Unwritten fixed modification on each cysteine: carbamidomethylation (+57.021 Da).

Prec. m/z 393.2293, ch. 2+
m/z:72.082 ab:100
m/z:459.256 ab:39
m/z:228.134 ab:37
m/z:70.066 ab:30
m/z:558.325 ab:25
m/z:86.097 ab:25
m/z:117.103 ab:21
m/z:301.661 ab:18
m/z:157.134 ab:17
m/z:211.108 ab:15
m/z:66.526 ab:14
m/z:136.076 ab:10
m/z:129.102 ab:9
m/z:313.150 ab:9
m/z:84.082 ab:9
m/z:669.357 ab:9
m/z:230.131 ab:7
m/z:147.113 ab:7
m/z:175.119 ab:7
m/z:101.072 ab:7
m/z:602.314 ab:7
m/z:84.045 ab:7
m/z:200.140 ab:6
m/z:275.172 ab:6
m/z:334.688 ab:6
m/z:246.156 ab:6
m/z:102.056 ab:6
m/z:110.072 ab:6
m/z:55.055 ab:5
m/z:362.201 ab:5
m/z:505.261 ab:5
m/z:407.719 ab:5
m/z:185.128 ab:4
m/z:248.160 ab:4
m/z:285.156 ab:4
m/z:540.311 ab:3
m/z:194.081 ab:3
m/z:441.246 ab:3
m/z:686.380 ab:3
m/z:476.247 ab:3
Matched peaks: 147.113 y1 +K, 275.172 y3 +GA, 362.201 y4 +S, 459.256 y5 +P, 230.131 y5++, 558.325 y6 +V, 686.380 y7 +Q, 228.134 b2 +VQ, 129.102 y1-H2O, 441.246 y5-H2O, 540.311 y6-H2O, 669.357 y7-NH3, 334.688 y7-H2O++, 211.108 b2-NH3, 200.140 a2, 313.150 internal-PSGA, 70.066 imm P, 72.082 imm V, 84.045 imm Q-NH3, 84.082 imm K-NH3, 101.072 imm Q
Proposed peptides:
1) VQVPSGAK - 0.99
Modified residues: none; Chemical formula: C34H60N10O11; Matched intensity: 67%; Bonds covered: 6 of 7; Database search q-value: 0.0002; Source protein: WD40-like repeat/amidohydrolase domain protein (MXAN_0075, Q1DG65); Protein positions: 665-672; Organism: Myxococcus xanthus; Observed mass: 784.444 Da; Order taken from the database: G6-A7

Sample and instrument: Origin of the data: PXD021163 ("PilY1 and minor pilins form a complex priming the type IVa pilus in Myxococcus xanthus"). Organism(s): Myxococcus xanthus DK 1622. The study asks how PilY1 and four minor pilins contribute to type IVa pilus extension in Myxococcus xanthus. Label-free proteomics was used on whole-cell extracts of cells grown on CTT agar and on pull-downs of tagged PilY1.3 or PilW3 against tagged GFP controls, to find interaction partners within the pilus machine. Experimental condition: strain: DK1622 derivative. The proteins were cleaved with trypsin. Measured on Q Exactive.